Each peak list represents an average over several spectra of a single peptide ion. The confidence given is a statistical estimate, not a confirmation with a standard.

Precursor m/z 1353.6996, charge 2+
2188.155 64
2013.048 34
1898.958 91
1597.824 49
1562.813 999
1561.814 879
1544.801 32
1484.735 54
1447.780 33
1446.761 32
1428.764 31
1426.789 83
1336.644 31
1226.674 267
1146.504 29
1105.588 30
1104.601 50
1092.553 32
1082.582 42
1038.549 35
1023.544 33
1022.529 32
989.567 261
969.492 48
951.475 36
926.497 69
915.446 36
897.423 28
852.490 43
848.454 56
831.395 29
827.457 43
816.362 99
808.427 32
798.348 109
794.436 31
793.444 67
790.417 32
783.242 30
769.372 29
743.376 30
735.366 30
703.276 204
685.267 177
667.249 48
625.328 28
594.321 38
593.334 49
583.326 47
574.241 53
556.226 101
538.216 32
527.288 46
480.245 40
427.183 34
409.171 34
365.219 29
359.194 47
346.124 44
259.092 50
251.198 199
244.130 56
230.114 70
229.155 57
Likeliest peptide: LNQTHTIGMLITASTNPFYSELVR, uncertain
Ion assignments: 790.417 (b7-18), 808.427 (b7), 1092.553 (b10-17), 1484.735 (y13), 1597.824 (y14), 1898.958 (y17)

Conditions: The analysed material came from Escherichia coli. Fragmentation method: HCD.